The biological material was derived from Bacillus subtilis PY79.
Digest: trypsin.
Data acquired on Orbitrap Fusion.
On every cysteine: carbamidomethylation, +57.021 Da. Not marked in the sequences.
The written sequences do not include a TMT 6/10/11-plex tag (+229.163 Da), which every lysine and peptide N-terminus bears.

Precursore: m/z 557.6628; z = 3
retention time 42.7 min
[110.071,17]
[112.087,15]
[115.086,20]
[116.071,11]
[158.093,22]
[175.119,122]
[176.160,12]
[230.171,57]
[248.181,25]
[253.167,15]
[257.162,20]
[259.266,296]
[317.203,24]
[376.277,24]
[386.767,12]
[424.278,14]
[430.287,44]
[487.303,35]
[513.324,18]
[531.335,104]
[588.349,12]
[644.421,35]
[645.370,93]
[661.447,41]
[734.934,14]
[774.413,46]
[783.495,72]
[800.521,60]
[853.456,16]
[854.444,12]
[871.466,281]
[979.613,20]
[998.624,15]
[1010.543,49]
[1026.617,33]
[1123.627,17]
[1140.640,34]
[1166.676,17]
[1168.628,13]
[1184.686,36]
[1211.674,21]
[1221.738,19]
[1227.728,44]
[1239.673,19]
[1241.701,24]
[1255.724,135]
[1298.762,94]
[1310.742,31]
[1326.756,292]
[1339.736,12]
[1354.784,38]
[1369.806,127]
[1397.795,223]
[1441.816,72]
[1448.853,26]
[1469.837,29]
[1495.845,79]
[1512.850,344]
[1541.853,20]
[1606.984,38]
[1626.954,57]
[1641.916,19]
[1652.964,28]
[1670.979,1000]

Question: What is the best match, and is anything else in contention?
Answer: SLTLRPEGTAAAVR
Est. probability: 0.99

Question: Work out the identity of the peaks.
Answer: precursor 1670.979; b11 1326.756; y9 871.466; b12 1397.795; b10 1255.724; a12 1369.806; y1 175.119; b3 531.335; a11 1298.762; y7 645.370; b5-NH3 783.495; b5 800.521; intact tag 230.171; y10-NH3 1010.543; y8 774.413; a10 1227.728; b2 430.287; y13 1354.784; b9 1184.686; y5 487.303; b4 644.421; b7 1026.617; y12 1241.701; b1 317.203; y1-NH3 158.093; y2-NH3 257.162; b3-H2O 513.324; b9-H2O 1166.676; y11-NH3 1123.627; y9-H2O 853.456; R-NH3 immonium 112.087; a7 998.624; y6 588.349; y9-NH3 854.444

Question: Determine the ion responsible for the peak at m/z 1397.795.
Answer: Assignment for m/z 1397.795: b12, i.e. the first 12 residues (SLTLRPEGTAAA), charge 1+.

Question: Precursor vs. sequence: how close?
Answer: The theoretical m/z is 557.6632, which gives an error of -0.7 ppm.

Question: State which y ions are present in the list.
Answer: y1, y5, y6, y7, y8, y9, y12 and y13.

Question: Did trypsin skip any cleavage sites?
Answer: None were missed.